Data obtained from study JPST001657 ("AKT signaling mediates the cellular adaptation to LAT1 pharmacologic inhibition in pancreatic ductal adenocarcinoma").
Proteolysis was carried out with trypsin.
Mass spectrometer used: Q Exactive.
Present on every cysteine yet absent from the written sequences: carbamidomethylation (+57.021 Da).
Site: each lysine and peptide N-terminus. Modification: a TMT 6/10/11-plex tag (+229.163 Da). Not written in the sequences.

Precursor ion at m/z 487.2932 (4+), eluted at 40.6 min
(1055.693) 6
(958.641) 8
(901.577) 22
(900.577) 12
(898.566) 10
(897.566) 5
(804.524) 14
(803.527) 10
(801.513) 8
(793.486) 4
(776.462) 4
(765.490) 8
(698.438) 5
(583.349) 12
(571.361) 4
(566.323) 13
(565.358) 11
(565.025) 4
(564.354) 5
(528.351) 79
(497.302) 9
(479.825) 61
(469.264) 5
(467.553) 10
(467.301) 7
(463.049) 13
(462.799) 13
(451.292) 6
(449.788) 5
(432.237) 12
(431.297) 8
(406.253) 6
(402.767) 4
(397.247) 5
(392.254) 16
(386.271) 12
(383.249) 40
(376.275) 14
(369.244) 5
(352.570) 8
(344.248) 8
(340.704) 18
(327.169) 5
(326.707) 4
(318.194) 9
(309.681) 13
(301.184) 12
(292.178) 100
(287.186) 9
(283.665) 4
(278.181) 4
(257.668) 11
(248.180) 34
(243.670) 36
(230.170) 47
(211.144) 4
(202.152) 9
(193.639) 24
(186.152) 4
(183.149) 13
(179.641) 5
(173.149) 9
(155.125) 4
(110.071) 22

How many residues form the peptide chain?
Its length is 10 residues.

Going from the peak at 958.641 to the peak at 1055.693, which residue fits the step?
It works out to 97.052, which fits proline (P) (residue mass 97.053).

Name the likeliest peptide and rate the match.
{"RQS[Phospho]PLPPQKK": "almost certain, 99%"}

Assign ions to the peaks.
183.149 is internal PL-28, 193.639 is b1^2, 211.144 is internal PL, 230.170 is intact tag, 257.668 is b2^2, 292.178 is b3-98^2, 340.704 is b4-98^2, 352.570 is y5^3, 376.275 is y1, 386.271 is b1, 397.247 is b5-98^2, 431.297 is y3^2, 462.799 is parent-98^4, 463.049 is parent-98^4+i, 479.825 is y4^2, 497.302 is b2-17, 528.351 is y5^2, 583.349 is b3-98, 793.486 is b5-98, 958.641 is y4, 1055.693 is y5

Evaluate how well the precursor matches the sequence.
m/z (calc) = 487.2943; error = -2.3 ppm.